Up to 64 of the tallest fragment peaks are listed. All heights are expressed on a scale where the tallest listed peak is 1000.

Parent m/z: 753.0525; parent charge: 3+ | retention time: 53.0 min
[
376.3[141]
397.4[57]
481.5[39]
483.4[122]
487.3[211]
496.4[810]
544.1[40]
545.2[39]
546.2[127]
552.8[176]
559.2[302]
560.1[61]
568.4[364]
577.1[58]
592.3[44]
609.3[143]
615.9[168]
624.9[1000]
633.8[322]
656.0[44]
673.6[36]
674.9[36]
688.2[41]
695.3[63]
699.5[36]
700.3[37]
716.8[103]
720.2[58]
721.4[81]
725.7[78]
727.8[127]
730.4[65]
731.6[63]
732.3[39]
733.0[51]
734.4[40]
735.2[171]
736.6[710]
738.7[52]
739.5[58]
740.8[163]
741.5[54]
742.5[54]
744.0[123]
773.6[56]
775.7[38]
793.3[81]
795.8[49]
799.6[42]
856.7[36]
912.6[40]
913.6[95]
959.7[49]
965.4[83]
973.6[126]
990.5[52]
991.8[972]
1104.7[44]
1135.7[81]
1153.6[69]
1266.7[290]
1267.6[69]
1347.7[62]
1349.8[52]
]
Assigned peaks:
376.3 → y1+ +K(tmt)
546.2 → y2+ +K(ac)
991.8 → y6+
496.4 → y6++
1104.7 → y7+ +L
552.8 → y7++
609.3 → b3+ +(tmt)-TYD
965.4 → b7+
1153.6 → b9+ +ST
1266.7 → b10+ +L
633.8 → b10++
973.6 → y6-H2O+
688.2 → b4-H2O+
568.4 → b9-H2O++
624.9 → b10-H2O++
793.3 → y4+ or b5+
1267.6 → b10+ isotope
Match: (tmt)-TYDPSGDSTLPTC(cam)SK(ac)K(tmt) [very high]
Modifications: a TMT 6/10/11-plex tag on the N-terminus, carbamidomethylation on C13, acetylation on K15 and a TMT 6/10/11-plex tag on K16; Chemical formula: C91[13C]8H159N21[15N]2O34S; Calculated mass: 2256.1350 Da; Matched intensity: 54%; Bond coverage: 6 of 15; Protein match: Nucleolar protein 58 (NOP58, Q9Y2X3); Residues: 427-442; Species: Homo sapiens; Observed mass: 2256.136 Da

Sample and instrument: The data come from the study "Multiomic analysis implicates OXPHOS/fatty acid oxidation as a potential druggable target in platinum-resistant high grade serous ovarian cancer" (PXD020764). The sample under study is from Homo sapiens. Experimental condition: material: cells; health: high grade serous ovarian cancer; extract: acetyl-lysine peptide enrichment (acetylome); multiplexed conditions: cell line pairs (platinum-sensitive and resistant), carboplatin 8 h, 24 h or vehicle, plus bridge channel. The enzyme used for digestion was trypsin. Acquisition details: instrument Orbitrap Fusion, fragmentation CID. Fragment masses are of low resolution, good to about 0.5 m/z.